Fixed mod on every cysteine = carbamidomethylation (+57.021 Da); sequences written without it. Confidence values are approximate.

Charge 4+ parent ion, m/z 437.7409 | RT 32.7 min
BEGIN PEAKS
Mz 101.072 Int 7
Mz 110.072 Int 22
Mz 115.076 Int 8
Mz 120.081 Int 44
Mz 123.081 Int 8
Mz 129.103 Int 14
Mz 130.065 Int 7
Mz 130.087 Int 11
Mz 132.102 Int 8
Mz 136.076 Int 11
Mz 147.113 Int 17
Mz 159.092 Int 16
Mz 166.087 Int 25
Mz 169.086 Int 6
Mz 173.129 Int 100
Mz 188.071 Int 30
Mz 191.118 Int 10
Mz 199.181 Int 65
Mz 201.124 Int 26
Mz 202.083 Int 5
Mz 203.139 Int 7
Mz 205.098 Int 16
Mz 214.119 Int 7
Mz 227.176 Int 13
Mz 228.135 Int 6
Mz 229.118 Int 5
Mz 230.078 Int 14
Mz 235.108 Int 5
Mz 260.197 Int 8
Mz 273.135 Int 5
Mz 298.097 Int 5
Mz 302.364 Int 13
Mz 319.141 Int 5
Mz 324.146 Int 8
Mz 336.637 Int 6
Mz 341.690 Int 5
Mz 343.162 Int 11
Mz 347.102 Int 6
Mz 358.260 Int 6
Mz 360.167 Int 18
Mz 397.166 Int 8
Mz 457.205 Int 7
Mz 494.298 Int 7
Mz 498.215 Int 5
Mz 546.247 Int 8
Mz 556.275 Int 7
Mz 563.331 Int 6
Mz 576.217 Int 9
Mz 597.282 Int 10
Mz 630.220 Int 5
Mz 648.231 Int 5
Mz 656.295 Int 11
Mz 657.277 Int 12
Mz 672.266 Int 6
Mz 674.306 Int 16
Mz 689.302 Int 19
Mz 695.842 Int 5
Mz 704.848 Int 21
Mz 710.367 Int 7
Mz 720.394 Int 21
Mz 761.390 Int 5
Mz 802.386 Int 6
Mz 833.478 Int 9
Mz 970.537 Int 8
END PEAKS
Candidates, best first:
  LIIDDAHHLPESFIK (prob. 0.99)
PTMs: none
Molecular formula: C81H126N20O23
Calculated mass: 1746.9305 Da
Error: +2.3 ppm
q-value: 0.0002
Specificity: one end was not made by the enzyme
Peak assignments: 110.072 -> immonium H, 120.081 -> immonium F, 129.103 -> y(1)-H2O+, 130.087 -> y(1)-NH3+, 147.113 -> y(1)+, 199.181 -> a(2)+, 227.176 -> b(2)+, 260.197 -> y(2)+, 494.298 -> y(4)+, 695.842 -> y(12)-H2O++, 704.848 -> y(12)++, 720.394 -> y(6)+, 761.390 -> y(13)++, 833.478 -> y(7)+, 970.537 -> y(8)+

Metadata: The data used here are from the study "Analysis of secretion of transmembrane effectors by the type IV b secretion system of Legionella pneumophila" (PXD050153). Sample: Legionella pneumophila. The study asks how transmembrane-domain effectors of Legionella pneumophila are secreted by the type IVb (Dot/Icm) secretion system. Bacterial crude membranes were separated on a sucrose density gradient into 12 fractions, and fractions were analysed by in-gel digestion and LC-MS/MS to profile effector localisation. Some inner membrane samples were urea-extracted before analysis. Peptides were produced with trypsin as the protease. Tandem mass spectra were obtained on Q Exactive by means of HCD fragmentation.